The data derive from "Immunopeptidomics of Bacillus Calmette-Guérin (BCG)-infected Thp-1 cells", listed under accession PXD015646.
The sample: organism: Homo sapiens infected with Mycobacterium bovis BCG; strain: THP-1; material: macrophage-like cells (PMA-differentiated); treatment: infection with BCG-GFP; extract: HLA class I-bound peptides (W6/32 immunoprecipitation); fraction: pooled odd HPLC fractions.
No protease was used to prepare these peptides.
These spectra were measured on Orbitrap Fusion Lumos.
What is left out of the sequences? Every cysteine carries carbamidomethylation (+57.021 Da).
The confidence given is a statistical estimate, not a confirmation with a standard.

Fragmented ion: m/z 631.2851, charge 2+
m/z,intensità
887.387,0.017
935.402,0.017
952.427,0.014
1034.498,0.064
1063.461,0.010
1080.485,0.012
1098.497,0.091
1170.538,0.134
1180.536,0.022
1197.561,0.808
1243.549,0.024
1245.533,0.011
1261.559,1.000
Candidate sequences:
- M(ox)ARYEREQY, probability 90%
PTMs: oxidation on M1 | Formula: C53H80N16O18S | Error: -0.1 ppm | Share of listed intensity explained: 48% | Cleavages seen: 3 of 8 | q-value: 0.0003
Fragment matches: 887.387: y(6); 952.427: b(7); 1080.485: b(8); 935.402: b(7)-NH3; 1063.461: b(8)-NH3; 1261.559: p